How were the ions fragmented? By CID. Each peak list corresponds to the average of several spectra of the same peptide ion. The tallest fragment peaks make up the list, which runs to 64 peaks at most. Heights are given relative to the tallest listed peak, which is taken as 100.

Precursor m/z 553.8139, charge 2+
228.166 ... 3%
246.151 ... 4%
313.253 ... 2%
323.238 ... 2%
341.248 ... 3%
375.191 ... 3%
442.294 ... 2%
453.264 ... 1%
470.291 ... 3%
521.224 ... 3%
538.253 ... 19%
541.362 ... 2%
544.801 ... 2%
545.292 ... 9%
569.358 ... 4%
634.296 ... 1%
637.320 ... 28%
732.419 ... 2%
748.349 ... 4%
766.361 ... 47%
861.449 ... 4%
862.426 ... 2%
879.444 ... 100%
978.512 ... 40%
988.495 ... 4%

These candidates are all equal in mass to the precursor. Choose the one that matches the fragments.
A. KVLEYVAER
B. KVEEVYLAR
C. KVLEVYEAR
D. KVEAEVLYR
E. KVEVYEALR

Best fit: C
Matched b and y ions by option: 9 for A, 5 for B, 13 for C, 3 for D and 3 for E.

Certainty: secure, 99%
Assigned peaks: 228.166 = b2; 246.151 = y2; 313.253 = a3; 323.238 = b3-H2O; 341.248 = b3; 375.191 = y3; 442.294 = a4; 453.264 = b4-NH3; 470.291 = b4; 521.224 = y4-NH3; 538.253 = y4; 541.362 = a5; 544.801 = precursor-H2O++; 545.292 = precursor-NH3++; 569.358 = b5; 637.320 = y5; 732.419 = b6; 748.349 = y6-H2O; 766.361 = y6; 861.449 = b7; 862.426 = y7-NH3; 879.444 = y7; 978.512 = y8